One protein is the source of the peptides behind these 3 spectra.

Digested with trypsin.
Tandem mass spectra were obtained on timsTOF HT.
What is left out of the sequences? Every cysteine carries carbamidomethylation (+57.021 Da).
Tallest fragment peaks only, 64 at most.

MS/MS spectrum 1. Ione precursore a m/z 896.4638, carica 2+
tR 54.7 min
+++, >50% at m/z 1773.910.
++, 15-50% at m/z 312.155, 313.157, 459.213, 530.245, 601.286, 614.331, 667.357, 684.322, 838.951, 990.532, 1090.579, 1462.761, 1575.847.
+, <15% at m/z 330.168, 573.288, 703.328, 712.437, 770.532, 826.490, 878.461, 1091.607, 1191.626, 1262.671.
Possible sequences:
- N(+0.98)TLEAATTYNHTLITK - 0.99
Marked peaks:
712.437	y6
826.490	y7
1090.579	y9
1191.626	y10
1262.671	y11
667.357	y12++
1462.761	y13
1575.847	y14
838.951	y15++
330.168	b3
459.213	b4
530.245	b5
601.286	b6
312.155	b3-H2O
684.322	b7-H2O
573.288	a6

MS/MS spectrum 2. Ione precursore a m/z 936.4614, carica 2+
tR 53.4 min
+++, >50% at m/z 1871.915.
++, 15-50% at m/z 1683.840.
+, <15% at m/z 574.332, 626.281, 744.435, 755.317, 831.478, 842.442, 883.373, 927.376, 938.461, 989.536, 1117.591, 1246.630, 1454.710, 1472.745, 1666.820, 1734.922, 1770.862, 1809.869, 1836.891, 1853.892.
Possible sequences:
- TSPNPEEQGTSGITNALR - 0.99
Marked peaks:
574.332	y5
744.435	y7
831.478	y8
989.536	y10
1117.591	y11
1246.630	y12
1472.745	y14
1683.840	y16
1770.862	y17
626.281	b6
755.317	b7
883.373	b8
1454.710	y14-H2O
1666.820	y16-NH3
1871.915	precursor

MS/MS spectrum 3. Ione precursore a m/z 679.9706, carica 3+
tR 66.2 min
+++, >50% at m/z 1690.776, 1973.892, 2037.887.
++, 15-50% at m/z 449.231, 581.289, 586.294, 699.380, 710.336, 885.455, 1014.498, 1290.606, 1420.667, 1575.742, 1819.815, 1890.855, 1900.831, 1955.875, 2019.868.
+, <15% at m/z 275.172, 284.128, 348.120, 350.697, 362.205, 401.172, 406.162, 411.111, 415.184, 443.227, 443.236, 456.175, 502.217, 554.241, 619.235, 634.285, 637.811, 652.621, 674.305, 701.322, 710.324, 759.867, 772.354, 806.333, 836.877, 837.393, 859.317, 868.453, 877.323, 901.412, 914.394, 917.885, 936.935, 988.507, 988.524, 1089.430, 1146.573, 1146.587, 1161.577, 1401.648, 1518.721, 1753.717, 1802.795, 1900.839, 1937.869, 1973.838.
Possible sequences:
- M(+15.99)AEN(+0.98)GVEEFEWLHSSAGK - 0.98
Marked peaks:
275.172	y3
362.205	y4
449.231	y5
586.294	y6
699.380	y7
885.455	y8
443.236	y8++
1014.498	y9
1161.577	y10
581.289	y10++
1290.606	y11
710.336	y12++
1518.721	y13
759.867	y13++
1575.742	y14
1690.776	y15
1819.815	y16
1890.855	y17
348.120	b3
619.235	b6
877.323	b8
917.885	b16++
1401.648	y12-H2O
701.322	y12-H2O++
836.877	y15-H2O++
1802.795	y16-NH3
901.412	y16-H2O++
936.935	y17-H2O++
456.175	b5-CH4SO
859.317	b8-H2O
2037.887	precursor
406.162	internal EEF
415.184	internal GVEE

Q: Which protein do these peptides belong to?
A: Minor capsid protein (A0A6M4B9U3, Pseudomonas phage).

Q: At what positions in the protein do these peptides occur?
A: NTLEAATTYNHTLITK (135-150), TSPNPEEQGTSGITNALR (168-185), MAENGVEEFEWLHSSAGK (215-232).

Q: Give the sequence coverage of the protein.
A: That is 52 of 278 residues, so 19%.